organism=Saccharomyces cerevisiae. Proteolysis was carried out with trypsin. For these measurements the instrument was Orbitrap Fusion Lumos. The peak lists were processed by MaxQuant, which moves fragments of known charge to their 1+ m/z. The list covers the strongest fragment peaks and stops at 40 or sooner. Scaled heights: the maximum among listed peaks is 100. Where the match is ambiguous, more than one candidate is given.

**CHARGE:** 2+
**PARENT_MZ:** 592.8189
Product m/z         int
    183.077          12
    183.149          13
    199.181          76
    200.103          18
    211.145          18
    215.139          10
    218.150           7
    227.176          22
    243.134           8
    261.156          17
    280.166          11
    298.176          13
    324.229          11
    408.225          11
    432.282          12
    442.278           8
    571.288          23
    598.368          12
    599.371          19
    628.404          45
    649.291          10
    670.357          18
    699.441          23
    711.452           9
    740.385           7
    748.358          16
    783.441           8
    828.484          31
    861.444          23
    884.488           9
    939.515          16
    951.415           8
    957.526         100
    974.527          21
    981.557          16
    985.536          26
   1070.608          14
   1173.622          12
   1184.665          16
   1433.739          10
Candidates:
- AQTTLVYFNK [0.99]
Formula: C55H85N13O16
Precursor error: -0.4 ppm
Bonds covered: 7 of 9
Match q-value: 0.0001
Species: Saccharomyces cerevisiae
Observed mass: 1183.623 Da
Order not shown by the fragments: A1-Q2, N9-K10
Annotated peaks:
* 183.077 = b2-NH3
* 200.103 = b2
* 261.156 = y2
* 408.225 = y3
* 571.288 = y4
* 670.357 = y5
* 783.441 = y6
* 884.488 = y7
* 985.536 = y8